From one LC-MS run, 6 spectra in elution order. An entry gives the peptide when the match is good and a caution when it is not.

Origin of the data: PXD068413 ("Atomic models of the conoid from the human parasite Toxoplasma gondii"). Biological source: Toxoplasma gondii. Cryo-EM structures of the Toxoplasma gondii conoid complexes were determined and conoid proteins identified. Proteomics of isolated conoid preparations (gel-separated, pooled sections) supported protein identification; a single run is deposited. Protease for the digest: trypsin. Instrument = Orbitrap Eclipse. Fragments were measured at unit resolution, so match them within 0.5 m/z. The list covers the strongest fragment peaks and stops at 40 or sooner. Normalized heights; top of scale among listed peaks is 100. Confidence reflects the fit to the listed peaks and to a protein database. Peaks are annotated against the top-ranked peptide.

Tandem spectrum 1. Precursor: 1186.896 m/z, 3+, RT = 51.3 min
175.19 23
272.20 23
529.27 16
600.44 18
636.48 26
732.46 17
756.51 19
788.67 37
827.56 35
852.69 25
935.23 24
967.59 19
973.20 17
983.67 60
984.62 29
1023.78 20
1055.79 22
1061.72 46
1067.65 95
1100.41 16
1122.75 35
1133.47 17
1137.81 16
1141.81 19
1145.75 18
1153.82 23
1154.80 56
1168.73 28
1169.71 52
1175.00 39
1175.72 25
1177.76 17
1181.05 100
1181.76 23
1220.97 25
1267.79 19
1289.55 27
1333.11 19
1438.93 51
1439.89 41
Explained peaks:
175.19	y1
272.20	y2
529.27	y4
600.44	y5
756.51	y7
827.56	y8
983.67	y10
1153.82	y12
1267.79	y13
1438.93	y15
788.67	y16 2+
852.69	y18 2+
1023.78	y22 2+
1141.81	y24 2+
1220.97	y26 2+
1289.55	y27 2+
1333.11	y28 2+
973.20	y30 3+
1067.65	y33 3+
1175.72	b11
1181.05	p-H2O 3+
984.62	y10 13C
1439.89	y15 13C
Ranking:
  ENDPADDHSHGTHVAGTIGAHGNNGIGVAGVAWAPR via the M+1 peak, probability 90%
Modified residues: none; From protein: subtilisin (SUB1, S8F5S3); Measured neutral mass: 3557.666 Da (M+1 peak)

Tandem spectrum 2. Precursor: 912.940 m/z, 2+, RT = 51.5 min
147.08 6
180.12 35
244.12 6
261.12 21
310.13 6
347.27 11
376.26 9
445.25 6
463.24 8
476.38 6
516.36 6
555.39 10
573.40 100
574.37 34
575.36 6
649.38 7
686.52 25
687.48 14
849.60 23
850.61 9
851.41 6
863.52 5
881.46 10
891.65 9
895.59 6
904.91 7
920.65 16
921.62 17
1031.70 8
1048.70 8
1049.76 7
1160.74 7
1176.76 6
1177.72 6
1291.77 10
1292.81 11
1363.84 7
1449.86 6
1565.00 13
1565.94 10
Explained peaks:
147.08	y1
347.27	y3
476.38	y4
573.40	y5
686.52	y6
849.60	y7
920.65	y8
1048.70	y9
1176.76	y10
1291.77	y11
1449.86	y13
1565.00	y14
261.12	b2
376.26	b3
463.24	b4
649.38	b6
555.39	y5-H2O
1031.70	y9-NH3
244.12	b2-NH3
445.25	b4-H2O
516.36	b5-H2O
574.37	y5 13C
687.48	y6 13C
850.61	y7 13C
1565.94	y14 13C
Ranking:
  LM(+15.99)N(+0.98)SADQQAYLPETVK, probability 98%
Modified residues: oxidation on M2 and deamidation on N3; From protein: Uncharacterized protein (TGME49_266630, A0A125YLZ6); Measured neutral mass: 1823.865 Da

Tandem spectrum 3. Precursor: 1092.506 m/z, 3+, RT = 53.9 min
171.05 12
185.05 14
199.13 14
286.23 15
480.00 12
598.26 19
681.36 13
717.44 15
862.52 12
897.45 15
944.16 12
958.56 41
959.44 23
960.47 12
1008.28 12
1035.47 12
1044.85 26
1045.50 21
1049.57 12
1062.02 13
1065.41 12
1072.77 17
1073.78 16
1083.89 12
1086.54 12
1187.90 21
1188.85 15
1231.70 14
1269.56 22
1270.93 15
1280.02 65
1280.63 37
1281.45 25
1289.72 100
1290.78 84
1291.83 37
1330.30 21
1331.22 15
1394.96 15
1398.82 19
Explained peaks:
958.56	y9
480.00	y9 2+
1045.50	y10
1289.72	y12
1231.70	y24 2+
1280.02	y25 2+
1394.96	y28 2+
199.13	b2
286.23	b3
717.44	b8
1086.54	p-H2O 3+
959.44	y9 13C
1290.78	y12 13C
Ranking:
  TPSTTGATPSPQ(+0.98)TSYSGHGAVPFSPPC(+57.02)SGTSPR, probability 50%
  TPSTTGATPSPQTSYSGHGAVPFSPPC(+57.02)SGTSPR via the M+1 peak, probability 25%
The extra dalton could be deamidation or an isotope peak.
Measured neutral mass: 3274.496 Da

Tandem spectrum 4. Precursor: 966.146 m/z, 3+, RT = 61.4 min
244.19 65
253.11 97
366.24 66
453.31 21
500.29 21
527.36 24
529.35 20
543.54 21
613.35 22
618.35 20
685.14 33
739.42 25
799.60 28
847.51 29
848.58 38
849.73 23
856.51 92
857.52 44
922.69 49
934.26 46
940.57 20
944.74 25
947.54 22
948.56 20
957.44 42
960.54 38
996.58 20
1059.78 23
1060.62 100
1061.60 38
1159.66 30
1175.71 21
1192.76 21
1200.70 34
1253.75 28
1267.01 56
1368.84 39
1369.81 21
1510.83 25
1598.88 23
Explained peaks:
618.35	y6
847.51	y8
1059.78	y10
1253.75	y12
1368.84	y13
685.14	y13 2+
1510.83	y15
799.60	y16 2+
922.69	y18 2+
253.11	b2
366.24	b3
453.31	b4
739.42	b7
940.57	b9
527.36	b10 2+
1200.70	b11
613.35	b18 3+
960.54	p-H2O 3+
1369.81	y13 13C
Ranking:
  DHLSSQANSLFVSAAN(+0.98)GHLVTQSQGQAK, probability 65%
  DHLSSQANSLFVSAANGHLVTQ(+0.98)SQGQAK, probability 30%
The peaks do not settle the modification site.
From protein: Uncharacterized protein (TGME49_225690, S8G5U5); Measured neutral mass: 2895.416 Da

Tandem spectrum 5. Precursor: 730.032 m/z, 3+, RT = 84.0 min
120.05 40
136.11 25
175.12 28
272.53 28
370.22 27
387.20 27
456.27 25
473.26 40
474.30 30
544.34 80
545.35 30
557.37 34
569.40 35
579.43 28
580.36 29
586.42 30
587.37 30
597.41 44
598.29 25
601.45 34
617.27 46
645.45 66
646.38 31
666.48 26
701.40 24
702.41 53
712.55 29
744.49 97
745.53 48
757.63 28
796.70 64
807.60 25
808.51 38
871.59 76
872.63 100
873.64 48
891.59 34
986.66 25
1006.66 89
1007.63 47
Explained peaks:
175.12	y1
544.34	y5
645.45	y6
744.49	y7
891.59	y8
1006.66	y9
617.27	y11 2+
796.70	y15 2+
387.20	b4
597.41	b6
808.51	b9
871.59	b17 2+
370.22	b4-NH3
579.43	b6-H2O
580.36	b6-NH3
456.27	a5
666.48	a7
120.05	imm(F)
545.35	y5 13C
646.38	y6 13C
745.53	y7 13C
Ranking:
  QSGNPLPGGFNLN(+0.98)FVTPSGQR, probability 90%
  QSGNPLPGGFN(+0.98)LNFVTPSGQR, probability 5%
The peaks do not settle the modification site.
Modified residues: deamidation on N13; From protein: Apical membrane antigen AMA1 (TGME49_255260, S8GKS3); Measured neutral mass: 2187.074 Da

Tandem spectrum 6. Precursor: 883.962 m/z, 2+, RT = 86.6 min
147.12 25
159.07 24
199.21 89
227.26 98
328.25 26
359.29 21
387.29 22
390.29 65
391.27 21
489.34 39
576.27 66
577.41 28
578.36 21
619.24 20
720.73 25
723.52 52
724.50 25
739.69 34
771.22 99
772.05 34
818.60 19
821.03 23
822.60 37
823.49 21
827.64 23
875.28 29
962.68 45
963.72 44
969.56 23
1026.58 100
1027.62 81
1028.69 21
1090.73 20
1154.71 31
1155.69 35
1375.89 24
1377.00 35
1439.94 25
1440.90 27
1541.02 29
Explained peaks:
147.12	y1
390.29	y3
489.34	y4
576.27	y5
723.52	y6
822.60	y7
969.56	y8
1026.58	y9
1154.71	y10
1439.94	y13
720.73	y13 2+
1541.02	y14
771.22	y14 2+
827.64	y15 2+
227.26	b2
328.25	b3
818.60	y15-H2O 2+
199.21	a2
875.28	p-H2O 2+
159.07	imm(W)
391.27	y3 13C
577.41	y5 13C
823.49	y7 13C
1027.62	y9 13C
1440.90	y13 13C
Ranking:
  ILTN(+0.98)GLQGM(+15.99)VFSVGWK, probability 95%
Modified residues: deamidation on N4 and oxidation on M9; From protein: MC family transporter, putative (TGME49_208790, A0A125YYK4); Measured neutral mass: 1765.909 Da